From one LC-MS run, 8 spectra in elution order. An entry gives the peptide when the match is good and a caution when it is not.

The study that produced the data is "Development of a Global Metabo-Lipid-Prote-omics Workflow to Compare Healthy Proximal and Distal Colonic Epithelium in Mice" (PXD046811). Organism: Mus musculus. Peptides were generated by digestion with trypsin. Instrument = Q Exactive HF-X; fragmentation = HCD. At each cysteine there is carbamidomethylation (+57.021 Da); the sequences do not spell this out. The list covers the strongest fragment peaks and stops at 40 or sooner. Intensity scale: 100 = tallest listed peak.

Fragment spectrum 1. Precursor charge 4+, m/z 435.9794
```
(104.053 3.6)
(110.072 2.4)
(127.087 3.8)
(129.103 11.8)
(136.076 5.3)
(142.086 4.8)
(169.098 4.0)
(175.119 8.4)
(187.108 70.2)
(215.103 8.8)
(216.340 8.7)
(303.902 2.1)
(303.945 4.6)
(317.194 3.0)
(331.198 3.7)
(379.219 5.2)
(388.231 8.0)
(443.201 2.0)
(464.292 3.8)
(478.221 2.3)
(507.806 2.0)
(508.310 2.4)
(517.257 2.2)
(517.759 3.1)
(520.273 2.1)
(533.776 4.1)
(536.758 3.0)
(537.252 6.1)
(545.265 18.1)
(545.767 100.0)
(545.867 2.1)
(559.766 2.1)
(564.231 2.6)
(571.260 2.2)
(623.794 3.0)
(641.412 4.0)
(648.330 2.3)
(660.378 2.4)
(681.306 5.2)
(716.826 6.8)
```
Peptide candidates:
1. M[+15.9949]REMYSASKPLKGAR (about even, 50%)
2. MREM[+15.9949]YSASKPLKGAR (about even, 40%)
Peak labels under the best match:
```
(104.053 3.6) = imm M
(110.072 2.4) = ?
(127.087 3.8) = ?
(129.103 11.8) = ?
(136.076 5.3) = imm Y
(142.086 4.8) = ?
(169.098 4.0) = ?
(175.119 8.4) = y1+
(187.108 70.2) = ?
(215.103 8.8) = ?
(216.340 8.7) = ?
(303.902 2.1) = ?
(303.945 4.6) = ?
(317.194 3.0) = ?
(331.198 3.7) = ?
(379.219 5.2) = ?
(388.231 8.0) = ?
(443.201 2.0) = ?
(464.292 3.8) = y9++
(478.221 2.3) = ?
(507.806 2.0) = y10++
(508.310 2.4) = y10++ isotope
(517.257 2.2) = ?
(517.759 3.1) = ?
(520.273 2.1) = ?
(533.776 4.1) = ?
(536.758 3.0) = ?
(537.252 6.1) = ?
(545.265 18.1) = ?
(545.767 100.0) = ?
(545.867 2.1) = ?
(559.766 2.1) = ?
(564.231 2.6) = b4+
(571.260 2.2) = ?
(623.794 3.0) = ?
(641.412 4.0) = y6+
(648.330 2.3) = ?
(660.378 2.4) = ?
(681.306 5.2) = ?
(716.826 6.8) = ?
```

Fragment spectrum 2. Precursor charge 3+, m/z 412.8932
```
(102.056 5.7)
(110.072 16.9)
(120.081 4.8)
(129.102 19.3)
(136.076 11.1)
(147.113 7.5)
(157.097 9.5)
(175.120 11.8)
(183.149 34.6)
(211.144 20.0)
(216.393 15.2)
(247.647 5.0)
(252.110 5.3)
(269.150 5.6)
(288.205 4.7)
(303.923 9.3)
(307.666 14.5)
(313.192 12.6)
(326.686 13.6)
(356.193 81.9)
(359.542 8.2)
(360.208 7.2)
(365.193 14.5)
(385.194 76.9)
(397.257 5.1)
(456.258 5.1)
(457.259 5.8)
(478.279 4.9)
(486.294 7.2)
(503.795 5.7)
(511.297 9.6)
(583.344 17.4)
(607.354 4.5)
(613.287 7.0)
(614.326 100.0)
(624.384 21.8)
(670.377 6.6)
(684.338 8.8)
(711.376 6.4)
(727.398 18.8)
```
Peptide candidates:
1. NRNPMLNHLK (almost certain, 99%)
Peak labels:
```
(102.056 5.7) = ?
(110.072 16.9) = imm H
(120.081 4.8) = ?
(129.102 19.3) = y1-H2O+
(136.076 11.1) = ?
(147.113 7.5) = y1+
(157.097 9.5) = ?
(175.120 11.8) = ?
(183.149 34.6) = ?
(211.144 20.0) = ?
(216.393 15.2) = ?
(247.647 5.0) = ?
(252.110 5.3) = ?
(269.150 5.6) = ?
(288.205 4.7) = ?
(303.923 9.3) = ?
(307.666 14.5) = ?
(313.192 12.6) = ?
(326.686 13.6) = ?
(356.193 81.9) = ?
(359.542 8.2) = ?
(360.208 7.2) = ?
(365.193 14.5) = int LNH
(385.194 76.9) = b3+
(397.257 5.1) = y3+
(456.258 5.1) = ?
(457.259 5.8) = ?
(478.279 4.9) = int LNHL
(486.294 7.2) = ?
(503.795 5.7) = ?
(511.297 9.6) = y4+
(583.344 17.4) = ?
(607.354 4.5) = y5-NH3+
(613.287 7.0) = b5+
(614.326 100.0) = ?
(624.384 21.8) = y5+
(670.377 6.6) = ?
(684.338 8.8) = ?
(711.376 6.4) = ?
(727.398 18.8) = ?
```
Likely also present: VGSPPLEK, 2+, precursor 413.74. Ions: 157.10 [b2+] | 486.29 [y4+] | 583.34 [y5+] | 670.38 [y6+] | 727.40 [y7+]

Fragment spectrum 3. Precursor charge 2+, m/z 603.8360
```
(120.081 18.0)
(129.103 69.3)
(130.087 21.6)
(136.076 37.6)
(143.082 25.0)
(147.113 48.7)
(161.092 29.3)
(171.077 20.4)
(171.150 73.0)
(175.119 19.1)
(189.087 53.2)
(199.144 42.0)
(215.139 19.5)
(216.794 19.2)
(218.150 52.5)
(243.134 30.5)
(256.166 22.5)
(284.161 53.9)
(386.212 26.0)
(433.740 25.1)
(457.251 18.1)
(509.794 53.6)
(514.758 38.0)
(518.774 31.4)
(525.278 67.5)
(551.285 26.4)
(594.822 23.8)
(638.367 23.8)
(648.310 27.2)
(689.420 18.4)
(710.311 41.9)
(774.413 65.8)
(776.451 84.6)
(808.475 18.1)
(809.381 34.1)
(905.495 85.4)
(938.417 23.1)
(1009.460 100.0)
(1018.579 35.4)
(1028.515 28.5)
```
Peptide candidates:
1. STIESALKTEK (almost certain, 99%)
Peak labels:
```
(120.081 18.0) = ?
(129.103 69.3) = y1-H2O+
(130.087 21.6) = y1-NH3+
(136.076 37.6) = ?
(143.082 25.0) = ?
(147.113 48.7) = y1+
(161.092 29.3) = a2+
(171.077 20.4) = b2-H2O+
(171.150 73.0) = ?
(175.119 19.1) = ?
(189.087 53.2) = b2+
(199.144 42.0) = ?
(215.139 19.5) = ?
(216.794 19.2) = ?
(218.150 52.5) = ?
(243.134 30.5) = ?
(256.166 22.5) = ?
(284.161 53.9) = b3-H2O+
(386.212 26.0) = ?
(433.740 25.1) = ?
(457.251 18.1) = b9-H2O++
(509.794 53.6) = y9++
(514.758 38.0) = ?
(518.774 31.4) = ?
(525.278 67.5) = ?
(551.285 26.4) = ?
(594.822 23.8) = precursor-H2O++
(638.367 23.8) = ?
(648.310 27.2) = ?
(689.420 18.4) = y6+
(710.311 41.9) = ?
(774.413 65.8) = ?
(776.451 84.6) = y7+
(808.475 18.1) = ?
(809.381 34.1) = ?
(905.495 85.4) = y8+
(938.417 23.1) = ?
(1009.460 100.0) = ?
(1018.579 35.4) = y9+
(1028.515 28.5) = ?
```

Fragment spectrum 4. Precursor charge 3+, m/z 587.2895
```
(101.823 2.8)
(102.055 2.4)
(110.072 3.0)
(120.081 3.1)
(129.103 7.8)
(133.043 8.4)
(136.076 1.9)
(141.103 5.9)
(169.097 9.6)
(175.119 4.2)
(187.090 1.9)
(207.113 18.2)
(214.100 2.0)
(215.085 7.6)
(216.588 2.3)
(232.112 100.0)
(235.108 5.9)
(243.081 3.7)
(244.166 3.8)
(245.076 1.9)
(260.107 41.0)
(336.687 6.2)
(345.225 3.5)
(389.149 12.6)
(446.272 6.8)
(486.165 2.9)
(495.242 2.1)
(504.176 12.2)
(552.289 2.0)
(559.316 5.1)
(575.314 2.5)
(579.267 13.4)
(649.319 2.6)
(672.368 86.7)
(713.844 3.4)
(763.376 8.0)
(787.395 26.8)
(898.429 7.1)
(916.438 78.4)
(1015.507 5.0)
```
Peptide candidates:
1. SFVEKLCSEQGNHPK (highly likely, 90%)
Peak labels:
```
(101.823 2.8) = ?
(102.055 2.4) = imm E
(110.072 3.0) = imm H
(120.081 3.1) = imm F
(129.103 7.8) = y1-H2O+
(133.043 8.4) = imm C(cam)
(136.076 1.9) = ?
(141.103 5.9) = ?
(169.097 9.6) = ?
(175.119 4.2) = ?
(187.090 1.9) = ?
(207.113 18.2) = a2+
(214.100 2.0) = ?
(215.085 7.6) = ?
(216.588 2.3) = ?
(232.112 100.0) = ?
(235.108 5.9) = b2+
(243.081 3.7) = ?
(244.166 3.8) = y2+
(245.076 1.9) = ?
(260.107 41.0) = ?
(336.687 6.2) = ?
(345.225 3.5) = ?
(389.149 12.6) = ?
(446.272 6.8) = ?
(486.165 2.9) = ?
(495.242 2.1) = ?
(504.176 12.2) = ?
(552.289 2.0) = y5+
(559.316 5.1) = ?
(575.314 2.5) = ?
(579.267 13.4) = ?
(649.319 2.6) = y11++
(672.368 86.7) = ?
(713.844 3.4) = y12++
(763.376 8.0) = y13++
(787.395 26.8) = ?
(898.429 7.1) = ?
(916.438 78.4) = ?
(1015.507 5.0) = ?
```

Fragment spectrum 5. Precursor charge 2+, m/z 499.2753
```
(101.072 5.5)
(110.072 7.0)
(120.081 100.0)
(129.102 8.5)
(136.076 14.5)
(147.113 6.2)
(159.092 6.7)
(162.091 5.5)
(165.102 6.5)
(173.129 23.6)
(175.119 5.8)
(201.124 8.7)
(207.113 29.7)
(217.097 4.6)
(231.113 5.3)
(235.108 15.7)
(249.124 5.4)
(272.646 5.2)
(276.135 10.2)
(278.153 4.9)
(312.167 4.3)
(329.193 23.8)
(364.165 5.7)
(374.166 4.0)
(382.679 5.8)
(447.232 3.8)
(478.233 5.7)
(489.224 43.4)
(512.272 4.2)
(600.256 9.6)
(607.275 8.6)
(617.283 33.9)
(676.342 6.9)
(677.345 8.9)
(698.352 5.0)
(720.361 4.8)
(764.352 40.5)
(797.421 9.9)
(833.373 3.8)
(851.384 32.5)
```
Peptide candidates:
1. TVVWYTTK (highly likely, 90%)
Peak labels:
```
(101.072 5.5) = ?
(110.072 7.0) = ?
(120.081 100.0) = ?
(129.102 8.5) = y1-H2O+
(136.076 14.5) = imm Y
(147.113 6.2) = y1+
(159.092 6.7) = imm W
(162.091 5.5) = ?
(165.102 6.5) = ?
(173.129 23.6) = a2+
(175.119 5.8) = ?
(201.124 8.7) = b2+
(207.113 29.7) = ?
(217.097 4.6) = ?
(231.113 5.3) = ?
(235.108 15.7) = ?
(249.124 5.4) = ?
(272.646 5.2) = ?
(276.135 10.2) = ?
(278.153 4.9) = ?
(312.167 4.3) = ?
(329.193 23.8) = ?
(364.165 5.7) = ?
(374.166 4.0) = ?
(382.679 5.8) = ?
(447.232 3.8) = ?
(478.233 5.7) = ?
(489.224 43.4) = ?
(512.272 4.2) = y4+
(600.256 9.6) = ?
(607.275 8.6) = ?
(617.283 33.9) = ?
(676.342 6.9) = ?
(677.345 8.9) = ?
(698.352 5.0) = y5+
(720.361 4.8) = ?
(764.352 40.5) = ?
(797.421 9.9) = y6+
(833.373 3.8) = ?
(851.384 32.5) = ?
```

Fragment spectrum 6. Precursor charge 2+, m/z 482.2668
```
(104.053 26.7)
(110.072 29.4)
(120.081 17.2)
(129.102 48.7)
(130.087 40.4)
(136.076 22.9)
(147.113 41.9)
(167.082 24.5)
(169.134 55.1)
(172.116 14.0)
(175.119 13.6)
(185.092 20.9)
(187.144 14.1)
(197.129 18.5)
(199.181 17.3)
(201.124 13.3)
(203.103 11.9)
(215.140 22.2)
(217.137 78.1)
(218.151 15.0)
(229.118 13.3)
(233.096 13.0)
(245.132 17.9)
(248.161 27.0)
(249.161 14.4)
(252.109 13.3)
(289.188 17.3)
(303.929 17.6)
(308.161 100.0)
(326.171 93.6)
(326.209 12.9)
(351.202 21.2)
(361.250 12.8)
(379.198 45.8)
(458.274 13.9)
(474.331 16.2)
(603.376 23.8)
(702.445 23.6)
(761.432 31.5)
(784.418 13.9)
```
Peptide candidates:
1. EMVEIITK at M+1 (highly likely, 90%)
Peak labels:
```
(104.053 26.7) = imm M
(110.072 29.4) = ?
(120.081 17.2) = ?
(129.102 48.7) = y1-H2O+
(130.087 40.4) = y1-NH3+
(136.076 22.9) = ?
(147.113 41.9) = y1+
(167.082 24.5) = ?
(169.134 55.1) = ?
(172.116 14.0) = ?
(175.119 13.6) = ?
(185.092 20.9) = ?
(187.144 14.1) = ?
(197.129 18.5) = ?
(199.181 17.3) = ?
(201.124 13.3) = ?
(203.103 11.9) = ?
(215.140 22.2) = ?
(217.137 78.1) = ?
(218.151 15.0) = ?
(229.118 13.3) = ?
(233.096 13.0) = a2+
(245.132 17.9) = ?
(248.161 27.0) = y2+
(249.161 14.4) = ?
(252.109 13.3) = ?
(289.188 17.3) = ?
(303.929 17.6) = ?
(308.161 100.0) = ?
(326.171 93.6) = ?
(326.209 12.9) = ?
(351.202 21.2) = ?
(361.250 12.8) = y3+
(379.198 45.8) = ?
(458.274 13.9) = ?
(474.331 16.2) = y4+
(603.376 23.8) = y5+
(702.445 23.6) = y6+
(761.432 31.5) = ?
(784.418 13.9) = ?
```

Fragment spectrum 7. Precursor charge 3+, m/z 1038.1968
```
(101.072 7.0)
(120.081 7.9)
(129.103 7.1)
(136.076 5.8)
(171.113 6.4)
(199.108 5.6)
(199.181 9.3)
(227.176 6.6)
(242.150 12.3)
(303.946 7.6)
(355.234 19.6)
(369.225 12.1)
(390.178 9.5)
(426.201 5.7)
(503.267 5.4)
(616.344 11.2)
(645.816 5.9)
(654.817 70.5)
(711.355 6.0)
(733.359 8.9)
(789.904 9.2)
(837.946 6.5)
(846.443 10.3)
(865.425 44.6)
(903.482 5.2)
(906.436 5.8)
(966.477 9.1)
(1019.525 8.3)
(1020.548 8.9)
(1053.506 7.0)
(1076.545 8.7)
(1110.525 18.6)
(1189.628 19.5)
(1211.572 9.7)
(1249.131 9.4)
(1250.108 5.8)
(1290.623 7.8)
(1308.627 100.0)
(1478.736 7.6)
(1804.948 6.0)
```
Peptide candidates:
1. IIQFNPGPDKYFTLGLPTGSTPLGCYQK (highly likely, 90%)
Peak labels:
```
(101.072 7.0) = imm Q
(120.081 7.9) = imm F
(129.103 7.1) = y1-H2O+
(136.076 5.8) = imm Y
(171.113 6.4) = int LG
(199.108 5.6) = int PT
(199.181 9.3) = a2+
(227.176 6.6) = b2+
(242.150 12.3) = int IQ
(303.946 7.6) = ?
(355.234 19.6) = b3+
(369.225 12.1) = ?
(390.178 9.5) = int QFN
(426.201 5.7) = ?
(503.267 5.4) = ?
(616.344 11.2) = b5+
(645.816 5.9) = y12-H2O++
(654.817 70.5) = y12++
(711.355 6.0) = y13++
(733.359 8.9) = ?
(789.904 9.2) = ?
(837.946 6.5) = ?
(846.443 10.3) = b15++
(865.425 44.6) = y7+
(903.482 5.2) = ?
(906.436 5.8) = ?
(966.477 9.1) = y8+
(1019.525 8.3) = ?
(1020.548 8.9) = ?
(1053.506 7.0) = y9+
(1076.545 8.7) = ?
(1110.525 18.6) = y10+
(1189.628 19.5) = ?
(1211.572 9.7) = y11+
(1249.131 9.4) = y23++
(1250.108 5.8) = ?
(1290.623 7.8) = y12-H2O+
(1308.627 100.0) = y12+
(1478.736 7.6) = y14+
(1804.948 6.0) = b16+
```

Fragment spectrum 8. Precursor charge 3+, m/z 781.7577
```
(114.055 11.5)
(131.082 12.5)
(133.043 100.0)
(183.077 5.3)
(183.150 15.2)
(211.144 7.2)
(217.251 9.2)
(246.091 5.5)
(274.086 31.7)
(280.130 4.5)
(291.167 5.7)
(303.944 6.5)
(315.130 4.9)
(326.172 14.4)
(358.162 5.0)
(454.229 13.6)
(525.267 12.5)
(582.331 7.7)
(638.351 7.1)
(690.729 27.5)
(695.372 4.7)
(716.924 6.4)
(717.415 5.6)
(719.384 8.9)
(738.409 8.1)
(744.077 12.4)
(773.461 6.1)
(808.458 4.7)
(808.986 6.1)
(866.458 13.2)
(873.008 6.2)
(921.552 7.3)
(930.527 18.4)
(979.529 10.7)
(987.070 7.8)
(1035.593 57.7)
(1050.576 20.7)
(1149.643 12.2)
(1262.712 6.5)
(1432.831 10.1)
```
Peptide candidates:
1. [+42.0106]-ACPLDQAIGLLVAIFHKYSGK (almost certain, 99%)
Peak labels:
```
(114.055 11.5) = b1+
(131.082 12.5) = ?
(133.043 100.0) = imm C(cam)
(183.077 5.3) = ?
(183.150 15.2) = int PL-CO
(211.144 7.2) = int PL
(217.251 9.2) = ?
(246.091 5.5) = a2+
(274.086 31.7) = b2+
(280.130 4.5) = ?
(291.167 5.7) = y3+
(303.944 6.5) = ?
(315.130 4.9) = int DQA
(326.172 14.4) = int PLD
(358.162 5.0) = ?
(454.229 13.6) = y4+
(525.267 12.5) = int PLDQA
(582.331 7.7) = y5+
(638.351 7.1) = int PLDQAI
(690.729 27.5) = y19+++
(695.372 4.7) = ?
(716.924 6.4) = y13++
(717.415 5.6) = ?
(719.384 8.9) = y6+
(738.409 8.1) = ?
(744.077 12.4) = y20+++
(773.461 6.1) = y14++
(808.458 4.7) = ?
(808.986 6.1) = y15++
(866.458 13.2) = y7+
(873.008 6.2) = y16++
(921.552 7.3) = ?
(930.527 18.4) = y17++
(979.529 10.7) = y8+
(987.070 7.8) = y18++
(1035.593 57.7) = y19++
(1050.576 20.7) = y9+
(1149.643 12.2) = y10+
(1262.712 6.5) = y11+
(1432.831 10.1) = y13+
```